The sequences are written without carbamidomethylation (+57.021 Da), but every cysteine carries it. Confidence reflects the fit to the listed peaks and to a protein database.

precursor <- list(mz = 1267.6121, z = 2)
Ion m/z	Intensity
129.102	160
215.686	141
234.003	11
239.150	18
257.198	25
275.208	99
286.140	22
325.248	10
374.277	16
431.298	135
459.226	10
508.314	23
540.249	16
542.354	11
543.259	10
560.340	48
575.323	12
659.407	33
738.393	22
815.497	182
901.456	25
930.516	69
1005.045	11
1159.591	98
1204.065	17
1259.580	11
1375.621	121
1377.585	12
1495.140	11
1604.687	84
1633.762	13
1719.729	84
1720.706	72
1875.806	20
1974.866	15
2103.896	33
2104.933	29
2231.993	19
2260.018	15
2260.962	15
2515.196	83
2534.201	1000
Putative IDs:
1) VRFTAYYGGTGSDGGDDGVVEGVKK - good
Precursor mass error: +0.5 ppm
Intensity explained: 82%
Bond coverage: 11 of 24
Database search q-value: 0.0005
From protein: Uncharacterized protein (LOC100827723, I1IQE0)
Protein's organism: Brachypodium distachyon
Annotation: 129.102 y1-18, 239.150 b2-17, 257.198 y2-18, 275.208 y2, 286.140 int VEG, 374.277 y3, 431.298 y4, 560.340 y5, 575.323 b5, 659.407 y6, 738.393 b6, 815.497 y8, 901.456 b7, 930.516 y9, 1159.591 y12, 1375.621 b13, 1604.687 b16, 1633.762 y18, 1719.729 b17, 1875.806 b19, 1974.866 b20, 2103.896 b21, 2260.018 b23, 2534.201 p

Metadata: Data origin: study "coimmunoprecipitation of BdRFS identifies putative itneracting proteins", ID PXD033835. Organism: Brachypodium distachyon. Recorded for this sample: material: leaf; health: healthy; extract: co-immunoprecipitation eluate, in-gel trypsin digest. Protease for the digest: trypsin. Instrument of acquisition: Q Exactive HF. Processing: isotope clusters collapsed and converted to charge 1; other peaks left as measured.